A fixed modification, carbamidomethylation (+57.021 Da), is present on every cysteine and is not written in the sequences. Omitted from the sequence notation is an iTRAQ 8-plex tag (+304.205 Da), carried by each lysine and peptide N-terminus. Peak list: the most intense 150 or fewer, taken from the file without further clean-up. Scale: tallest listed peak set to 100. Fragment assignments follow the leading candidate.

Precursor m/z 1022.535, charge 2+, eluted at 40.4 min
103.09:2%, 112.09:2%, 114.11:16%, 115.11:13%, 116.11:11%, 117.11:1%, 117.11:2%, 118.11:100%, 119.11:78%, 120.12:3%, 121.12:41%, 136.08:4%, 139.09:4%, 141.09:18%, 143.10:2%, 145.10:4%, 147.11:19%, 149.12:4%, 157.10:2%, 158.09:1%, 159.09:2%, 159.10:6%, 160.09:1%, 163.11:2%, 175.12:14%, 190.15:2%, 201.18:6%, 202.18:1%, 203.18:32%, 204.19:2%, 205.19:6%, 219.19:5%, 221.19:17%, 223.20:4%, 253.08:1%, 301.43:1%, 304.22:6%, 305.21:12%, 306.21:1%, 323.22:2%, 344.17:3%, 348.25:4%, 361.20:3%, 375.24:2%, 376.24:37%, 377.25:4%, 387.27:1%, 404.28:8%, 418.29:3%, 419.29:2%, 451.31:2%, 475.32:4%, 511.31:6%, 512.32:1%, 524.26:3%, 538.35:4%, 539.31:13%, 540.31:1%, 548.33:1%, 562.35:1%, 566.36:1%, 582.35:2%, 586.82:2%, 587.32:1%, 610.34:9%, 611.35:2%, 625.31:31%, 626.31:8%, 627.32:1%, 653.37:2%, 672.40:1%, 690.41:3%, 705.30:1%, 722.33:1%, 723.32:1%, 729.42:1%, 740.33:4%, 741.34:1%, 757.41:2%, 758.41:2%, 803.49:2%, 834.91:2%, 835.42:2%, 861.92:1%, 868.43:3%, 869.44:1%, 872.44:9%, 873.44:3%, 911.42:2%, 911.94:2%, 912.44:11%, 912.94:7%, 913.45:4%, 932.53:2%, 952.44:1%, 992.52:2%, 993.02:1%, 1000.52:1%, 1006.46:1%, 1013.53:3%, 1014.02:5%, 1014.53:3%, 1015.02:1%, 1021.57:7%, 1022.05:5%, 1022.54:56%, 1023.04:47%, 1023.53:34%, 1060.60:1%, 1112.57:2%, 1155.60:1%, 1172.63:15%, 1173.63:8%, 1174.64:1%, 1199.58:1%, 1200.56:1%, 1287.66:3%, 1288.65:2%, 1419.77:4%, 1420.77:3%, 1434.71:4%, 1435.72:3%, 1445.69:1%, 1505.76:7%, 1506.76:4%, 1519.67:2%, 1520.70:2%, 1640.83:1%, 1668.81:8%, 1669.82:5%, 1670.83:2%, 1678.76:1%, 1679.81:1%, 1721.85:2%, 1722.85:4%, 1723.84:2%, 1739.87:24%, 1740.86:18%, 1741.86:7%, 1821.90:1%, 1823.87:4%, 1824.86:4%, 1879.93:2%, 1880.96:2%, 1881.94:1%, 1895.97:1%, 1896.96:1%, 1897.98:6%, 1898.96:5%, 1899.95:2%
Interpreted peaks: immonium R-NH3 (112.09), reporter ion (114.11), reporter ion (115.11), reporter ion (116.11), reporter ion (117.11), reporter ion (117.11), reporter ion (118.11), reporter ion (119.11), reporter ion (120.12), reporter ion (121.12), immonium Y (136.08), y1-NH3 (158.09), immonium W (159.09), y1 (175.12), y2-NH3 (344.17), a1 (348.25), y2 (361.20), b1 (376.24), b1 isotope (377.25), a2 (511.31), a2 isotope (512.32), y3 (524.26), b2 (539.31), b2 isotope (540.31), int(DK) (548.33), a3 (582.35), y6++ (586.82), y6++ isotope (587.32), b3 (610.34), b3 isotope (611.35), y4 (625.31), y4 isotope (626.31), y4 2nd isotope (627.32), y5-H2O (722.33), y5-NH3 (723.32), a4 (729.42), y5 (740.33), y5 isotope (741.34), b4 (757.41), b4 isotope (758.41), y10++ (834.91), y10++ isotope (835.42), b5 (872.44), b5 isotope (873.44), parent-H2O++ (1013.53), parent-H2O++ isotope (1014.02), parent-H2O++ 2nd isotope (1014.53), parent++ (1022.54), parent++ isotope (1023.04), parent++ 2nd isotope (1023.53), y6-NH3 (1155.60), y6 (1172.63), y6 isotope (1173.63), y6 2nd isotope (1174.64), y7 (1287.66), b7 (1419.77), b7 isotope (1420.77), y8 (1434.71), y8 isotope (1435.72), y9 (1505.76), y9 isotope (1506.76), y10 (1668.81), y10 isotope (1669.82), y10 2nd isotope (1670.83)
Interpretation: AYAFDKDTYWR
Probability correct: 0.99
Modifications: only the fixed ones; Formula: C82[13C]14H138N22[15N]2O25; Monoisotopic mass: 2043.0675 Da; Intensity explained: 65%; Residues whose order the peaks leave open: none

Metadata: The biological material was derived from Penaeus vannamei. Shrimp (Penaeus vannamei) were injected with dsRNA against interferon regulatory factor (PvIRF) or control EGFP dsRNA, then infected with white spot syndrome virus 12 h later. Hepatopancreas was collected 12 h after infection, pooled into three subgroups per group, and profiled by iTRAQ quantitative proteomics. Experimental condition: material: hepatopancreas; treatment: white spot syndrome virus infection; time: 12 h post infection. enzyme=trypsin. Spectrometer: Q Exactive HF.